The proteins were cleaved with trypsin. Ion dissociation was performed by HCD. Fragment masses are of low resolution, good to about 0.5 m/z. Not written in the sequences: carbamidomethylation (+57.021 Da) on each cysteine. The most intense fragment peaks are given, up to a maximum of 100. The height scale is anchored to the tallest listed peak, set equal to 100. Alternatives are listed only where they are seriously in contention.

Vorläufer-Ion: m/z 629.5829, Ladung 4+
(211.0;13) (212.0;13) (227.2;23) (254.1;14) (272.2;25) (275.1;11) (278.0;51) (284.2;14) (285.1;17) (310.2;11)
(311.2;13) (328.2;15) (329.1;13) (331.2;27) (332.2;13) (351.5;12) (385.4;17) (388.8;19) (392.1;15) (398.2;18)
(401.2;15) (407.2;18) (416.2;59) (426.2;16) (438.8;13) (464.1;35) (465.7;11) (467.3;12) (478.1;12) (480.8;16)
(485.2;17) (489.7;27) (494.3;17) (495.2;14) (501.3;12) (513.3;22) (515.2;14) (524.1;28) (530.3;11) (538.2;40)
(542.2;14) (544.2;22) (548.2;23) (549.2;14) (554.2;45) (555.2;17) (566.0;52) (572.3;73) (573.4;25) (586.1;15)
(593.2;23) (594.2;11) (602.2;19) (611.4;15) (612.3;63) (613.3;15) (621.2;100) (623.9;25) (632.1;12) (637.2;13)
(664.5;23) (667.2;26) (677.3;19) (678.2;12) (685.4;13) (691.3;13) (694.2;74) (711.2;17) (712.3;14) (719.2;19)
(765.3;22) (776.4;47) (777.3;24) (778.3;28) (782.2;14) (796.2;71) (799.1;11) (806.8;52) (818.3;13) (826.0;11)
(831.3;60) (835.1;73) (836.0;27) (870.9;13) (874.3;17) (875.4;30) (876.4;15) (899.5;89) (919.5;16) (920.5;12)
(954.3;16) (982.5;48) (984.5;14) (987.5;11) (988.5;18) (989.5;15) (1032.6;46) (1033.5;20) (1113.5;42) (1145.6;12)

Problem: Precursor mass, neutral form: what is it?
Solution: Subtract 1.00728 from the m/z and multiply the result by 4: 2514.302 Da.

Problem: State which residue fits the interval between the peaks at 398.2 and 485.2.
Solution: Spacing 87.0 -> serine (S), residue mass 87.0.

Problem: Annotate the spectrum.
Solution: y2 = 272.2 | y3 = 385.4 | y4 = 548.2 | y5 = 677.3 | y7 = 919.5 | y8 = 1032.6 | y9 = 1145.6 | y14++ = 806.8 | y14+++ = 538.2 | y15++ = 835.1 | b3 = 285.1 | b4 = 398.2 | b5 = 485.2 | b6 = 572.3 | b7 = 719.2 | b8 = 776.4 | b8++ = 388.8 | b17++ = 799.1 | b20++ = 984.5 | y4-H2O = 530.3 | b6-H2O = 554.2 | b6-H2O M+1 = 555.2 | b6 M+1 = 573.4 | b8 M+1 = 777.3 | y7 M+1 = 920.5 | y8 M+1 = 1033.5

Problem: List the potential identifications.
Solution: RAGLSSFGAGGSNAHIILEEYIPR, probability 99%

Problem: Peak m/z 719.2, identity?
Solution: m/z 719.2, ion b7, the first 7 residues (RAGLSSF), charge 1+.